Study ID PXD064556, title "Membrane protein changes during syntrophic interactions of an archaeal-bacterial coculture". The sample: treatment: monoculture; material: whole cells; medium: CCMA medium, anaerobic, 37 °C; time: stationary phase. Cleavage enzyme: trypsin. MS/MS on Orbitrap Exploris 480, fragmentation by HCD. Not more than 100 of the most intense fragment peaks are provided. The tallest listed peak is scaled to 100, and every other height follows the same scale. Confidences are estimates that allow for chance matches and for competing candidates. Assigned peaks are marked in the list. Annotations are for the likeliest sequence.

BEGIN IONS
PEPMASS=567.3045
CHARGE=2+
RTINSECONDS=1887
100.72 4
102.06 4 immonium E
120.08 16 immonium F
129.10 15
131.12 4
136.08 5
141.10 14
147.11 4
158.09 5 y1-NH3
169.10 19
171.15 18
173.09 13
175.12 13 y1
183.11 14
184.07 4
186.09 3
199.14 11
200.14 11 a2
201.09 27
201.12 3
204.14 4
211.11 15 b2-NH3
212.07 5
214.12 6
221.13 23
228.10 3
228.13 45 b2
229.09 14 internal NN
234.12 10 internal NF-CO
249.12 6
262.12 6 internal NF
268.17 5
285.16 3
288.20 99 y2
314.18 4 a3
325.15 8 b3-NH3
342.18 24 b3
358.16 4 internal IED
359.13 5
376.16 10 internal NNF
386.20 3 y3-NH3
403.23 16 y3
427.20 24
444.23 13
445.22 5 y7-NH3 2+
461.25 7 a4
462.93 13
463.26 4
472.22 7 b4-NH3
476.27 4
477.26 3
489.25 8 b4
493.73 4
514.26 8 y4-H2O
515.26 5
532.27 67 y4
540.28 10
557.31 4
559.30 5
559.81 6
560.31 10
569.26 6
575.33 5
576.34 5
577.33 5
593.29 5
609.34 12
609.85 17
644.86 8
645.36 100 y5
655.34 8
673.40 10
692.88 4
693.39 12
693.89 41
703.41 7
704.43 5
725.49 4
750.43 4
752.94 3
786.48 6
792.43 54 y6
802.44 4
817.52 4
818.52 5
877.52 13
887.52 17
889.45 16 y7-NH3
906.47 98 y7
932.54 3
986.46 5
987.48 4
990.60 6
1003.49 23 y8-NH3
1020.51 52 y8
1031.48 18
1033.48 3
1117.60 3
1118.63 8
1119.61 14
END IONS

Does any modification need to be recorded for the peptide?
No, none.

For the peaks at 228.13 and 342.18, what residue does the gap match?
Peak-to-peak difference 114.05; matches asparagine (N), residue mass 114.04.

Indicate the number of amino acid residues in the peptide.
It contains 9 residues.

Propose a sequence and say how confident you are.
INNFIEDLR (0.99)